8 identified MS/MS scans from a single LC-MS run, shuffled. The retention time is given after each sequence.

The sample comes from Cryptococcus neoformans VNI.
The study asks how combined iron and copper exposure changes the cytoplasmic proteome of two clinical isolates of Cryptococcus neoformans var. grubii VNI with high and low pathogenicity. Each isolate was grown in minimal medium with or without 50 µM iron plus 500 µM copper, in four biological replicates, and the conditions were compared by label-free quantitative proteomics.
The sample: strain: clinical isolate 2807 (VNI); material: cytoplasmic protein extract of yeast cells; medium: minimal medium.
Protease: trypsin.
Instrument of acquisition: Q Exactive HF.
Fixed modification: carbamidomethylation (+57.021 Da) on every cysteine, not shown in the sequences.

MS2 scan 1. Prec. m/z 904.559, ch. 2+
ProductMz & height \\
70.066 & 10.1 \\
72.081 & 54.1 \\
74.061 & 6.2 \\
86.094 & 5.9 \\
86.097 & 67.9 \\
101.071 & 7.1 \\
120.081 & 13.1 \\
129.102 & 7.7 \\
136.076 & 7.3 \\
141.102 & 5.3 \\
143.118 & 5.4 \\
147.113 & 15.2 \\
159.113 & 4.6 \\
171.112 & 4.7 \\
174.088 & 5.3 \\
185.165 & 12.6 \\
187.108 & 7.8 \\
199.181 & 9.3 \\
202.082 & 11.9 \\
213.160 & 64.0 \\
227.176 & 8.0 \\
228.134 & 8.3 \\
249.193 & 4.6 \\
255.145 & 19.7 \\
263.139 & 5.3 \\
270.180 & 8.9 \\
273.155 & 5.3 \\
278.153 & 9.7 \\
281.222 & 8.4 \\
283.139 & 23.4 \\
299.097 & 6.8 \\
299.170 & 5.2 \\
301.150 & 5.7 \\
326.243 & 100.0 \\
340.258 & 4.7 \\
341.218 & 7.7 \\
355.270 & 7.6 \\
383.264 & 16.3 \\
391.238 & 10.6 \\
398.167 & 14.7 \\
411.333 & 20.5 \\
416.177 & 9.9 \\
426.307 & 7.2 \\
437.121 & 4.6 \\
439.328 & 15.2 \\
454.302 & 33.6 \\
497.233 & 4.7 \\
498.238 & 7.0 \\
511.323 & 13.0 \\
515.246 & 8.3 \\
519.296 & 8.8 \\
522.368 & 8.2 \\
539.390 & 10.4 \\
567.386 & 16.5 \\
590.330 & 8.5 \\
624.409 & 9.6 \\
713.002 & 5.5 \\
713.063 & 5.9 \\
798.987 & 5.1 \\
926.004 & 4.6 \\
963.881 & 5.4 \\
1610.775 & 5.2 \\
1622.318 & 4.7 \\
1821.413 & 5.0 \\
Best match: VLLIGAGPTGLILAQLMK (99%)
Identified fragments: y1 at 147.11, y2 at 278.15, y3 at 391.24, y4 at 519.30, y5 at 590.33, b2 at 213.16, b3 at 326.24, b4 at 439.33, b6 at 567.39, b7 at 624.41, y1-18 at 129.10, a2 at 185.17, a4 at 411.33, a6 at 539.39, internal IG-28 at 143.12, internal IG at 171.11, internal LL-28 at 199.18, internal LL at 227.18, internal GAGP at 283.14, internal IGAG at 299.17, internal LLI at 340.26, imm(P) at 70.07, imm(V) at 72.08, imm(T) at 74.06, imm(L/I) at 86.10, imm(Q) at 101.07
Retention time: 179.0 min

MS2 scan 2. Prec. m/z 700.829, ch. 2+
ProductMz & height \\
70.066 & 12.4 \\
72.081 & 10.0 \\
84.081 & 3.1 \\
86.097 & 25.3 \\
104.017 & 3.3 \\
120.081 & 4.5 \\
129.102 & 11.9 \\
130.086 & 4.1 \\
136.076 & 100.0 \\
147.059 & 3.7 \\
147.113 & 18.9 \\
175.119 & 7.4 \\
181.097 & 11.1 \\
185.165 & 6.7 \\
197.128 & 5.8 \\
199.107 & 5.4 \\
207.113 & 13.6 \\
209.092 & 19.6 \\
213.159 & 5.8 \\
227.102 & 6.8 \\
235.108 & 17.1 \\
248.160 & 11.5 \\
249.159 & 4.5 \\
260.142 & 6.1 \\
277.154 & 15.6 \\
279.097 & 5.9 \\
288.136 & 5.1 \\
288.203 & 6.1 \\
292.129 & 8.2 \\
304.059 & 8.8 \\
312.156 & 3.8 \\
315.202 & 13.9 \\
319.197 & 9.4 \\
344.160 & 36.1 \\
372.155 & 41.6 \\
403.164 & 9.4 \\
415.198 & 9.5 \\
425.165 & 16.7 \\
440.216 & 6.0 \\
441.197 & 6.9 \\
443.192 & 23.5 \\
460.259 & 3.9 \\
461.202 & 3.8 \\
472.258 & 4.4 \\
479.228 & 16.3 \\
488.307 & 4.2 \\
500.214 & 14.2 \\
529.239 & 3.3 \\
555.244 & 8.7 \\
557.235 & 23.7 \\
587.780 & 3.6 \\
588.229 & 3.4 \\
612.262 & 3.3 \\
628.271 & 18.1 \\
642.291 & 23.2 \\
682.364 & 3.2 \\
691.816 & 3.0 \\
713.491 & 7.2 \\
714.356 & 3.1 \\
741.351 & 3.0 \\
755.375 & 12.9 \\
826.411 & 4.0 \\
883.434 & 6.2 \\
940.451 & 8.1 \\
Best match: EPYAGGAIYCATK (99%)
Identified fragments: y1 at 147.11, y2 at 248.16, y3 at 319.20, y4 at 479.23, y5 at 642.29, y6 at 755.38, y7 at 826.41, y8 at 883.43, y9 at 940.45, y11^2+ at 587.78, b2 at 227.10, b4 at 461.20, y1-18 at 129.10, y1-17 at 130.09, b2-18 at 209.09, b3-18 at 372.16, b4-18 at 443.19, b5-18 at 500.21, b6-18 at 557.24, b7-18 at 628.27, b8-18 at 741.35, a2 at 199.11, internal YA-28 at 207.11, internal YA at 235.11, internal IY-28 at 249.16, internal IY at 277.15, internal YAG at 292.13, imm(P) at 70.07, imm(K-17) at 84.08, imm(L/I) at 86.10, imm(Y) at 136.08
Retention time: 54.6 min

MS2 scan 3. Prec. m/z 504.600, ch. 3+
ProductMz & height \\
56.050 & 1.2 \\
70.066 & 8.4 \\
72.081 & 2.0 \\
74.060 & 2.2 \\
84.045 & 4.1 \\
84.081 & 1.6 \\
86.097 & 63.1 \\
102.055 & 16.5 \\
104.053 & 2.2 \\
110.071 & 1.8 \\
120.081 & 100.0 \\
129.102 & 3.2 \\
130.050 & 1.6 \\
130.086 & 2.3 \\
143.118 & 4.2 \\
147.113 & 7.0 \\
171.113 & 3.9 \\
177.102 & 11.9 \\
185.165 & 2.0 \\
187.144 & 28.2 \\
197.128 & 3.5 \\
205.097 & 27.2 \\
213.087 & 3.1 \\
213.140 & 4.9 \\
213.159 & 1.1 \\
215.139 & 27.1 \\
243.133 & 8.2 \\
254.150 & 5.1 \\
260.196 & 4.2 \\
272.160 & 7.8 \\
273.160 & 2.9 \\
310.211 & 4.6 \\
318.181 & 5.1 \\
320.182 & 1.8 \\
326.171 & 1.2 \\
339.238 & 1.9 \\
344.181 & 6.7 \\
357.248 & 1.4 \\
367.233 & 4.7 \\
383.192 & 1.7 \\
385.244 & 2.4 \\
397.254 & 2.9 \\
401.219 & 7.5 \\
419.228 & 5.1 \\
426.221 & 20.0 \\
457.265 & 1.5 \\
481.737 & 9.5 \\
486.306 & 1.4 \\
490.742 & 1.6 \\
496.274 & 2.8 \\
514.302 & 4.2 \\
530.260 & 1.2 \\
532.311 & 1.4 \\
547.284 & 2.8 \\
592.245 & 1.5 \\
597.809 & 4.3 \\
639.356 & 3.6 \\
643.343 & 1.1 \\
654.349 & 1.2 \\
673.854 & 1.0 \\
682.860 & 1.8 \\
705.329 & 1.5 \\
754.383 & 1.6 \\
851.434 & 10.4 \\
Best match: FGLTIEPDNQHLK (99%)
Identified fragments: y1 at 147.11, y1^2+ at 74.06, y2 at 260.20, y3 at 397.25, y5 at 639.36, y5^2+ at 320.18, y6 at 754.38, y7 at 851.43, y7^2+ at 426.22, y8^2+ at 490.74, y9^2+ at 547.28, y10^2+ at 597.81, y11^2+ at 654.35, y12^2+ at 682.86, b2 at 205.10, b3 at 318.18, b4 at 419.23, b5 at 532.31, y1-18 at 129.10, y1-17 at 130.09, y8-18^2+ at 481.74, y12-18^2+ at 673.85, b4-18 at 401.22, b5-18 at 514.30, b6-18 at 643.34, a2 at 177.10, internal GL-28 at 143.12, internal GL at 171.11, internal LT-28 at 187.14, internal LT-18 at 197.13, internal PD at 213.09, internal LT at 215.14, internal IE at 243.13, internal GLT-18 at 254.15, internal GLT at 272.16, internal TIE-18 at 326.17, internal TIE at 344.18, internal GLTI at 385.24, internal LTIE at 457.27, internal PDNQH at 592.25, internal PDNQHL at 705.33, imm(P) at 70.07, imm(E-18) at 84.05, imm(K-17) at 84.08, imm(L/I) at 86.10, imm(E) at 102.06, imm(H) at 110.07, imm(F) at 120.08
Retention time: 65.9 min

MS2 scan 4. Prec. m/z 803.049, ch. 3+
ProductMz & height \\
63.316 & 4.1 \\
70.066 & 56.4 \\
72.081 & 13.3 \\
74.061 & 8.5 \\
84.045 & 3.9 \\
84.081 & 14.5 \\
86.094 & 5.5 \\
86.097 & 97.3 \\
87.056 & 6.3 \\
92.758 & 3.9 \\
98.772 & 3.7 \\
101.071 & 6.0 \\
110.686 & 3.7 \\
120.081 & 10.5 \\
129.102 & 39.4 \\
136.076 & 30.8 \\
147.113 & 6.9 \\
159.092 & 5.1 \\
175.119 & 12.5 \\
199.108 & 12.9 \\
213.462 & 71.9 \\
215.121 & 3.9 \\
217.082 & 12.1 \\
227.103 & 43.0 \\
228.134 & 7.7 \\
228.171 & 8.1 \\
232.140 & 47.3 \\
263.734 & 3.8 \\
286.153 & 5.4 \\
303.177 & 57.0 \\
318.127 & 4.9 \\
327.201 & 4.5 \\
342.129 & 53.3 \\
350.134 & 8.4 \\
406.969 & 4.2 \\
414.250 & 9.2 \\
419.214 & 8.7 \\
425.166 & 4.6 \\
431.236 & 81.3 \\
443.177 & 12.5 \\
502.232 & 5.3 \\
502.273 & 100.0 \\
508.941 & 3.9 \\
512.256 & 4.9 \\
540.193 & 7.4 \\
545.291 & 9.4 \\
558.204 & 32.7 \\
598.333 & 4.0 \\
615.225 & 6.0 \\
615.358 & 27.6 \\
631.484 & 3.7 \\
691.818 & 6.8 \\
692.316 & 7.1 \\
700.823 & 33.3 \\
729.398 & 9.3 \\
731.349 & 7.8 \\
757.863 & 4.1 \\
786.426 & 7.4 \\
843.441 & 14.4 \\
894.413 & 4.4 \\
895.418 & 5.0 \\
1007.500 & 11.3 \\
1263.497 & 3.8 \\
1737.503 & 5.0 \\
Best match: KVWMGEYLPEDTDGGNLAQAGR (99%)
Identified fragments: y1 at 175.12, y2 at 232.14, y3 at 303.18, y4 at 431.24, y5 at 502.27, y6 at 615.36, y7 at 729.40, y8 at 786.43, y9 at 843.44, y14^2+ at 700.82, b2 at 228.17, b3 at 414.25, b4 at 545.29, b6 at 731.35, b7 at 894.41, b8 at 1007.50, y3-17 at 286.15, y6-17 at 598.33, y14-18^2+ at 691.82, y14-17^2+ at 692.32, internal PE-28 at 199.11, internal DT at 217.08, internal PE at 227.10, internal NL at 228.13, internal WM at 318.13, internal PED at 342.13, internal GEY at 350.13, internal PEDT at 443.18, internal PEDTD at 558.20, internal PEDTDG at 615.23, imm(P) at 70.07, imm(V) at 72.08, imm(T) at 74.06, imm(E-18) at 84.05, imm(K-17) at 84.08, imm(L/I) at 86.10, imm(N) at 87.06, imm(Q) at 101.07, imm(Y) at 136.08, imm(W) at 159.09, b7 isotope at 895.42
Retention time: 86.0 min

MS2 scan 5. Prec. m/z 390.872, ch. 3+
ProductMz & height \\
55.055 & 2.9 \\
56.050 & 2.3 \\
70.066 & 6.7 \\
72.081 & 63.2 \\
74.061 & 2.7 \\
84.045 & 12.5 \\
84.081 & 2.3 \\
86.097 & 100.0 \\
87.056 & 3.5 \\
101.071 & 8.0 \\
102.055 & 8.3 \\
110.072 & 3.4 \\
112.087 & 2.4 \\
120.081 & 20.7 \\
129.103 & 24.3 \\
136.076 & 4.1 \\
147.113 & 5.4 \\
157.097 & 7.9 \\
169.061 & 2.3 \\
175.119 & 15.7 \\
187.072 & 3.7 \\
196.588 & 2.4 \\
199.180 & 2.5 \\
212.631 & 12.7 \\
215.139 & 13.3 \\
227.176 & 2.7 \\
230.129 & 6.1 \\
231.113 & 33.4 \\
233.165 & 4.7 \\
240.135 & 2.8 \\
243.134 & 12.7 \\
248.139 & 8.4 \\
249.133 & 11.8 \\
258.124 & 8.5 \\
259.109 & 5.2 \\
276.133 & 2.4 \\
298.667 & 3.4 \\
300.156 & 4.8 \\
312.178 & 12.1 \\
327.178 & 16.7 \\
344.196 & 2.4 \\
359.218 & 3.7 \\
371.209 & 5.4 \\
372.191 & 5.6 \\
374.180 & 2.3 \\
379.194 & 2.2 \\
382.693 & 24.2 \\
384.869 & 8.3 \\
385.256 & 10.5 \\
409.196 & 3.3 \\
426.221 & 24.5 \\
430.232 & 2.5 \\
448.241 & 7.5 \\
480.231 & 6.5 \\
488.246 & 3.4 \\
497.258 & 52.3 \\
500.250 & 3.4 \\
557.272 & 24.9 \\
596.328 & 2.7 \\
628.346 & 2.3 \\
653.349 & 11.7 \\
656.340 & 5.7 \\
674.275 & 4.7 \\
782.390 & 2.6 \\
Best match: QFLEGVANHR (99%)
Identified fragments: y1 at 175.12, y2 at 312.18, y3 at 426.22, y4 at 497.26, y4^2+ at 249.13, y5 at 596.33, y5^2+ at 298.67, y6 at 653.35, y6^2+ at 327.18, y7 at 782.39, y8^2+ at 448.24, b2 at 276.13, y3-17 at 409.20, y4-17 at 480.23, y7-18^2+ at 382.69, b2-18 at 258.12, b2-17 at 259.11, b3-18 at 371.21, b3-17 at 372.19, b4-18 at 500.25, b5-18 at 557.27, b6-18 at 656.34, a1 at 101.07, a2 at 248.14, prec-18^3+ at 384.87, internal GV-28 at 129.10, internal GV at 157.10, internal EG-18 at 169.06, internal EG at 187.07, internal LE-28 at 215.14, internal LE at 243.13, internal LEG at 300.16, imm(V) at 72.08, imm(E-18) at 84.05, imm(L/I) at 86.10, imm(N) at 87.06, imm(E) at 102.06, imm(H) at 110.07, imm(R-17) at 112.09, imm(F) at 120.08
Retention time: 40.2 min

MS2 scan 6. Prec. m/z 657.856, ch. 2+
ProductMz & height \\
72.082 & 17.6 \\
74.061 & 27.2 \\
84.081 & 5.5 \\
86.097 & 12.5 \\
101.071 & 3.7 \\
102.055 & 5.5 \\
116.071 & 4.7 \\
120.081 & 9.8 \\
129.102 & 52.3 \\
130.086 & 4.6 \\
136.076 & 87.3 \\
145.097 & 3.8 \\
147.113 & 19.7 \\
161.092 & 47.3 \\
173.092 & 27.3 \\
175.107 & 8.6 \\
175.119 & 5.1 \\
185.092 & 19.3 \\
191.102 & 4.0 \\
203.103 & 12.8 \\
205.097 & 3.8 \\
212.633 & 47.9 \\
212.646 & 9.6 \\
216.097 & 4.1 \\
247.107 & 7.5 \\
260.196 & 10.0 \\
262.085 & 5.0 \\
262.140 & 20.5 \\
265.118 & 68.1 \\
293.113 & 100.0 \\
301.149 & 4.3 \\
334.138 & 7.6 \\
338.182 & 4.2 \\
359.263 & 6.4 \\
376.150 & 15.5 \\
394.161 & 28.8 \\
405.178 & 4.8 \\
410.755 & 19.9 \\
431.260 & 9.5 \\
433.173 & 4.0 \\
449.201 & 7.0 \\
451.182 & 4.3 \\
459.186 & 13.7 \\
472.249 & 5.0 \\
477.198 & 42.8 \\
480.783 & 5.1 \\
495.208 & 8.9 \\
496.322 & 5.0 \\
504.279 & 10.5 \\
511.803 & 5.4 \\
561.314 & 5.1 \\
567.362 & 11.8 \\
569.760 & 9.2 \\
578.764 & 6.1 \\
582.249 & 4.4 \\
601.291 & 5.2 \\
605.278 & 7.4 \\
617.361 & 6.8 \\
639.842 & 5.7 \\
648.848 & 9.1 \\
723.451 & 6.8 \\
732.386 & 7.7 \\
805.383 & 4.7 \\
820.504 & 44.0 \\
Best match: YETTPGVAHVLK (99%)
Identified fragments: y1 at 147.11, y2 at 260.20, y3 at 359.26, y4 at 496.32, y5 at 567.36, y7 at 723.45, y8 at 820.50, y8^2+ at 410.76, y10^2+ at 511.80, b2 at 293.11, b3 at 394.16, b4 at 495.21, y1-18 at 129.10, y1-17 at 130.09, b3-18 at 376.15, b4-18 at 477.20, a2 at 265.12, prec-18^2+ at 648.85, internal TT-28 at 175.11, internal TT-18 at 185.09, internal TT at 203.10, internal PGVAHV at 561.31, imm(V) at 72.08, imm(T) at 74.06, imm(K-17) at 84.08, imm(L/I) at 86.10, imm(E) at 102.06, imm(Y) at 136.08
Retention time: 45.0 min

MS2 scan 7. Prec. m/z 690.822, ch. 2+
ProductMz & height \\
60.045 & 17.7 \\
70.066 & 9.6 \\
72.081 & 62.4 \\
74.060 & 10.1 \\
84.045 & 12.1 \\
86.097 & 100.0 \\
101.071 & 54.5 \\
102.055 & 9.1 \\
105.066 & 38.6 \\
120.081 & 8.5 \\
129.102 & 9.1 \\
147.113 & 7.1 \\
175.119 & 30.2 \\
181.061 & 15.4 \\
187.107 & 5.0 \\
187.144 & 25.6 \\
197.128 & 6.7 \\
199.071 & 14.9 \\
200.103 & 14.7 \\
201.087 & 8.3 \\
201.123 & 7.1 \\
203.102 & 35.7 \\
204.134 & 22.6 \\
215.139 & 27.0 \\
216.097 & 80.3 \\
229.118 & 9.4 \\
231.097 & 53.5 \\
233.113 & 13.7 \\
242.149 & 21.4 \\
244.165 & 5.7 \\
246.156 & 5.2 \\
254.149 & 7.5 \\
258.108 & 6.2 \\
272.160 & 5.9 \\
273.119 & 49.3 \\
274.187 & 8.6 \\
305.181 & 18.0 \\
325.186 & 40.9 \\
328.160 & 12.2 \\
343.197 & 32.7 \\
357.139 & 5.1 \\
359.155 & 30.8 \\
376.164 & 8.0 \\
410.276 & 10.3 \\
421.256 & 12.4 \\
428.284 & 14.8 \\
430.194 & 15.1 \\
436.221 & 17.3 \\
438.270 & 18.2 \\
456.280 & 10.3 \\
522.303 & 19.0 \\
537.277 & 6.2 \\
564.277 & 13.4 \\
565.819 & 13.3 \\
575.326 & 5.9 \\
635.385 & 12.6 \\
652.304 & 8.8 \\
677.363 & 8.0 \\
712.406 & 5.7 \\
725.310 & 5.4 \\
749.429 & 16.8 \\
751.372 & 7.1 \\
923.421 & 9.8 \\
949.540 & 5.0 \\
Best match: SQGMGGWLQMTGK (99%)
Identified fragments: y1 at 147.11, y2 at 204.13, y3 at 305.18, y4 at 436.22, y5 at 564.28, y6 at 677.36, b2 at 216.10, b3 at 273.12, y1-18 at 129.10, y2-17 at 187.11, b2-17 at 199.07, a1 at 60.05, imm(T) at 74.06, imm(Q-17) at 84.05, imm(L/I) at 86.10, imm(Q) at 101.07
Another precursor seems to contribute: TEQASLNLTFVR [z=2] - y1 at 175.12, b2 at 231.10, y2 at 274.19, b3 at 359.16, y3 at 421.26, b4 at 430.19, y4 at 522.30, y5 at 635.39, y6 at 749.43, y8 at 949.54
Retention time: 83.0 min

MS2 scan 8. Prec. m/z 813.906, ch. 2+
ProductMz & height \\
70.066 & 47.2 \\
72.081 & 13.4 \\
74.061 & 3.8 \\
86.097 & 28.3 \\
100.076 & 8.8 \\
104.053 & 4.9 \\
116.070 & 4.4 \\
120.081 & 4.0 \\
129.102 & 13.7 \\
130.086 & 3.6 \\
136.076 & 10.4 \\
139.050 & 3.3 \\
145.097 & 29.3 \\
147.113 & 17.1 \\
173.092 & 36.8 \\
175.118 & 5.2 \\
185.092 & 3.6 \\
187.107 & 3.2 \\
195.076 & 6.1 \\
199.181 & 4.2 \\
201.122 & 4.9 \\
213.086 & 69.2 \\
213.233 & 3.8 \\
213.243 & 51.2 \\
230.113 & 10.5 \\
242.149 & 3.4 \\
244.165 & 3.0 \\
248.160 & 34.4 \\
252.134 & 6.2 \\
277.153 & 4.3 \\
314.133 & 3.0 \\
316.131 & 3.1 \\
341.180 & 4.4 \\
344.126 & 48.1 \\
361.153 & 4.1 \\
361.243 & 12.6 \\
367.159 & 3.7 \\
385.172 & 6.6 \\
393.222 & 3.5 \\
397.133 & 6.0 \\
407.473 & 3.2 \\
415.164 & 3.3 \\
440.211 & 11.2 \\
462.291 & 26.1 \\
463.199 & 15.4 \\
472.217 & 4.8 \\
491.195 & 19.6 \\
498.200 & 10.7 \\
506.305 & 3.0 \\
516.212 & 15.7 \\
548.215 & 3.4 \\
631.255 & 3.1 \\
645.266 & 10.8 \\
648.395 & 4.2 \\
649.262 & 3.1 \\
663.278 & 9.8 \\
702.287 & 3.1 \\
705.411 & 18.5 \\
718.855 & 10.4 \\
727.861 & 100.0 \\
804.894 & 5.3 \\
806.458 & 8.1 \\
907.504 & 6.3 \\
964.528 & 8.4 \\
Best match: ATPDMFGTTGSVTITK (99%)
Identified fragments: y1 at 147.11, y2 at 248.16, y3 at 361.24, y4 at 462.29, y6 at 648.40, y7 at 705.41, y8 at 806.46, y9 at 907.50, y10 at 964.53, y14^2+ at 727.86, b2 at 173.09, b4 at 385.17, b5 at 516.21, b6 at 663.28, y1-18 at 129.10, y1-17 at 130.09, y14-18^2+ at 718.86, b3-18 at 252.13, b4-18 at 367.16, b5-18 at 498.20, b6-18 at 645.27, b7-18 at 702.29, a2 at 145.10, a3 at 242.15, prec-18^2+ at 804.89, internal PD-28 at 185.09, internal SV at 187.11, internal VT at 201.12, internal PD at 213.09, internal TPD at 314.13, internal PDM at 344.13, internal PDMF at 491.20, internal PDMFG at 548.22, internal PDMFGT at 649.26, imm(P) at 70.07, imm(V) at 72.08, imm(T) at 74.06, imm(L/I) at 86.10, imm(M) at 104.05, imm(F) at 120.08
Retention time: 79.2 min